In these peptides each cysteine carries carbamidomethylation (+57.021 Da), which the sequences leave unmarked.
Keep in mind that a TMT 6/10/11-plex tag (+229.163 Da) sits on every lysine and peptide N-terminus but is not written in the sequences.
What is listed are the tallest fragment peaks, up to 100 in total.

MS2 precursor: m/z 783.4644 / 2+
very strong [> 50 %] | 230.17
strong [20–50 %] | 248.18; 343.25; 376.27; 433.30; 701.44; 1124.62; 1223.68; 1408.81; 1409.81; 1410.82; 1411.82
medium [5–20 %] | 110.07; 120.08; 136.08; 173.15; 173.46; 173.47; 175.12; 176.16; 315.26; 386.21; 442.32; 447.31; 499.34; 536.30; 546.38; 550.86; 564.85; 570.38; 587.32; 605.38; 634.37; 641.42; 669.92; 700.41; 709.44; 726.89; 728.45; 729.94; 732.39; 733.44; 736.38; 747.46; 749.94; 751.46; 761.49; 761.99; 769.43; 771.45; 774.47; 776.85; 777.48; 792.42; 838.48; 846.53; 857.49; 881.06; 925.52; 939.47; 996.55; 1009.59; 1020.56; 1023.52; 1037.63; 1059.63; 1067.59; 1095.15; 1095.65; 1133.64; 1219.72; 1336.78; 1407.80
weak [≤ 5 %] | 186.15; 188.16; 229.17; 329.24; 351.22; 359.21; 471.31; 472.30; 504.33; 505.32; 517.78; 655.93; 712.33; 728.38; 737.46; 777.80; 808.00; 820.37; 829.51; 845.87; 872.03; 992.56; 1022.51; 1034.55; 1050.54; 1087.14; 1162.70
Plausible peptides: {"LVGAASEYLGK": 0.99}
Mods: only the fixed ones
Monoisotopic mass: 1564.9230 Da
Explained intensity: 41%
Bond coverage: 10 of 10
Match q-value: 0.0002
From protein: Putative heat shock protein (CTHT_0008010, G0RZX9)
Position in protein: 138-148
Order not fixed by the main ion series: none
What each peak is:
m/z 136.08: imm Y
m/z 230.17: whole tag
m/z 315.26: a1
m/z 343.25: b1
m/z 376.27: y1
m/z 433.30: y2
m/z 442.32: b2
m/z 499.34: b3
m/z 546.38: y3
m/z 570.38: b4
m/z 641.42: b5
m/z 709.44: y4
m/z 728.45: b6
m/z 838.48: y5
m/z 857.49: b7
m/z 925.52: y6
m/z 992.56: a8
m/z 996.55: y7
m/z 1020.56: b8
m/z 1067.59: y8
m/z 1124.62: y9
m/z 1133.64: b9
m/z 1223.68: y10

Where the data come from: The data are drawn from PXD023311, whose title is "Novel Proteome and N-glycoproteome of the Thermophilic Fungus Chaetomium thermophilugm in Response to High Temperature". The sample originates from Thermochaetoides thermophila. Proteins were digested with trypsin. The peptide ions were fragmented by HCD; the mass spectrometer was Q Exactive Plus.